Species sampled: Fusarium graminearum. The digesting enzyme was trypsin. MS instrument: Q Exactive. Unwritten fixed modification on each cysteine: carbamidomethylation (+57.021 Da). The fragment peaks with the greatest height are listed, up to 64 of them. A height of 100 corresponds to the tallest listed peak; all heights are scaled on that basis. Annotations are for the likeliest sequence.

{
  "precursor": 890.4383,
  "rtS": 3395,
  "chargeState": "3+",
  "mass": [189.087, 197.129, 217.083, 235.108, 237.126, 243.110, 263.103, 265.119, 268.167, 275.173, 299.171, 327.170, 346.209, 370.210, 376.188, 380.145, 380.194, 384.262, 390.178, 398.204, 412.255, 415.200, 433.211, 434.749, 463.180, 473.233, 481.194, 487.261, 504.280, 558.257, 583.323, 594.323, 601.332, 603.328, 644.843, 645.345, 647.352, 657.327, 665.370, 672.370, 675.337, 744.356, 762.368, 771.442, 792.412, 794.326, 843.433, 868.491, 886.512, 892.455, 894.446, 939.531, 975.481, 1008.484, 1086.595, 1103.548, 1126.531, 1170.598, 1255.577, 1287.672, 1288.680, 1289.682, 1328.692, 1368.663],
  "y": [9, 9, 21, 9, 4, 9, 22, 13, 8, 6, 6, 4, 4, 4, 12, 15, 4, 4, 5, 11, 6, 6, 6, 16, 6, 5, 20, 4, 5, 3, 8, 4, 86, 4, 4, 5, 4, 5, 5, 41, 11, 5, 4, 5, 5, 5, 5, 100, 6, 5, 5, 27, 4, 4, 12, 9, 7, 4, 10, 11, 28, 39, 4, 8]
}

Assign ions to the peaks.
a2 at 189.087 | int(PV) at 197.129 | b2 at 217.083 | int(SF) at 235.108 | int(YT-CO) at 237.126 | int(NQ) at 243.110 | int(YT) at 265.119 | int(APV) at 268.167 | y3 at 275.173 | int(APGT) at 327.170 | y4 at 346.209 | b3 at 380.145 | int(NQF) at 390.178 | int(PGTAA) at 398.204 | int(TPSF) at 433.211 | y10²⁺ at 434.749 | b4-H2O at 463.180 | b4 at 481.194 | y6 at 504.280 | y7-H2O at 583.323 | y7 at 601.332 | y8 at 672.370 | int(PSFTLE) at 675.337 | y9 at 771.442 | y10 at 868.491 | y11 at 939.531 | y12 at 1086.595 | y14 at 1328.692

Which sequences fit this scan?
SEYTPSFTLESVNQFAPVAPGTAAGK
Est. probability: 99%

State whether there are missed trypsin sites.
There are none.

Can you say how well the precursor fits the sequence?
A theoretical m/z of 890.4413 puts the error at -3.4 ppm.

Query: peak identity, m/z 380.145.
The annotation at m/z 380.145 is b3, which stands for the first 3 residues (SEY), charge 1+.

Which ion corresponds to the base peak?
The ion observed at m/z 868.491 is y10. It represents the last 10 residues (PVAPGTAAGK), charge 1+.